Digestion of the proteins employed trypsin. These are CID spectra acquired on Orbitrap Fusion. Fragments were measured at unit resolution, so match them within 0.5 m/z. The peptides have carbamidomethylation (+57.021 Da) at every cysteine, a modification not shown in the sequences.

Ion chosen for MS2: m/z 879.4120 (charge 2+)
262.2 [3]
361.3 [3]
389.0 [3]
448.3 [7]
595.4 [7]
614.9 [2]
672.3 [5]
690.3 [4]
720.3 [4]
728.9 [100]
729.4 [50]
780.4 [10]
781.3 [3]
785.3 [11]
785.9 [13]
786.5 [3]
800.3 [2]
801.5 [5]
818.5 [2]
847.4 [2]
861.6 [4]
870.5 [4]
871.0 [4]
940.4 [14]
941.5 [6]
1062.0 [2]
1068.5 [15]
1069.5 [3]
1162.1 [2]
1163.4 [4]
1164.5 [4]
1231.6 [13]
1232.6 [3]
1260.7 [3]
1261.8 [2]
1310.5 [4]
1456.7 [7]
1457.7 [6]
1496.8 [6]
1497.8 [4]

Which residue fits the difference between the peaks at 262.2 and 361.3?
The difference is 99.1, which corresponds to valine (V), residue mass 99.1.

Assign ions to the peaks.
m/z 262.2: y2 +SR
m/z 361.3: y3 +V
m/z 448.3: y4 +S
m/z 595.4: y5 +F
m/z 780.4: y7 +GQ
m/z 940.4: y8 +C
m/z 1068.5: y9 +Q
m/z 1231.6: y10 +Y
m/z 1456.7: y12 +PQ
m/z 728.9: y12²⁺
m/z 785.9: y13²⁺ +L
m/z 690.3: b6
m/z 818.5: b7 +Q
m/z 1163.4: b10 +CGQ
m/z 1310.5: b11 +F
m/z 1496.8: b13 +SV
m/z 672.3: b6-H2O
m/z 800.3: b7-H2O
m/z 801.5: b7-NH3
m/z 870.5: precursor-H2O²⁺
m/z 781.3: y7+i
m/z 941.5: y8+i
m/z 1069.5: y9+i
m/z 1232.6: y10+i
m/z 1457.7: y12+i
m/z 1497.8: b13+i

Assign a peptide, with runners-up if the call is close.
TSLPQYQCGQFSVSR
P(correct): 99%
Alternative assignments: none

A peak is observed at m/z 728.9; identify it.
That's y12²⁺ at m/z 728.9, in other words the last 12 residues (PQYQCGQFSVSR), charge 2+.